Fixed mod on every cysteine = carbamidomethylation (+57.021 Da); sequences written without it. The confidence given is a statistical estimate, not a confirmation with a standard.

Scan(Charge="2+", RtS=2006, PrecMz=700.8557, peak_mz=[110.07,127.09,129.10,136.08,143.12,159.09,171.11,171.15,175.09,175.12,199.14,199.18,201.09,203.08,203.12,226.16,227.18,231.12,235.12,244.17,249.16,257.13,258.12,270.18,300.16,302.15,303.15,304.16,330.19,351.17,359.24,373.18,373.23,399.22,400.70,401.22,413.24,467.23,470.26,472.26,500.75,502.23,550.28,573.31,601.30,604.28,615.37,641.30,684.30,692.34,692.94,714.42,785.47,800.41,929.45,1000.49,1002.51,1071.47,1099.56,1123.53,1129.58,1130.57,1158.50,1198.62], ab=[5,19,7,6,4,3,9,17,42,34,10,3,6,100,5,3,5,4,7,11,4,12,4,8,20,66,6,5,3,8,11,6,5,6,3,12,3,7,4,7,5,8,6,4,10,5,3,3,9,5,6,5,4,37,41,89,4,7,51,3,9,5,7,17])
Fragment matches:
  175.12 y1 +R
  304.16 y2 +E
  467.23 y3 +Y
  604.28 y4 +H
  800.41 y6 +VP
  400.70 y6²⁺
  929.45 y7 +E
  1000.49 y8 +A
  500.75 y8²⁺
  1099.56 y9 +V
  550.28 y9²⁺
  1198.62 y10 +V
  203.08 b2 +AM
  302.15 b3 +V
  401.22 b4 +V
  472.26 b5 +A
  601.30 b6 +E
  684.30 y5-NH3
  175.09 a2
  373.23 a4
  573.31 a6
  692.34 precursor-NH3²⁺
  143.12 internal VA-CO
  171.11 internal VA
  171.15 internal VV-CO
  199.14 internal VV
  201.09 internal AE
  203.12 internal MV-CO
  231.12 internal MV
  235.12 internal PH
  270.18 internal VVA
  300.16 internal VAE
  330.19 internal MVV
  399.22 internal VVAE
  110.07 imm(H)
  136.08 imm(Y)
Sequence: AMVVAEVPHYER
Certainty: confident
Chemical formula: C62H97N17O18S
Calculated monoisotopic mass: 1399.6918 Da
Intensity explained: 79%
Bonds covered: 9 of 11
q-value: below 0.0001
Species: Frankia alni
Order not shown by the fragments: A1-M2, V7-P8

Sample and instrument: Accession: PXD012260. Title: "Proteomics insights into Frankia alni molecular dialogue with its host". Organism(s): Frankia alni ACN14a. Sample details: strain: ACN14a. Digested with trypsin. The mass spectrometer used for acquisition was Q Exactive.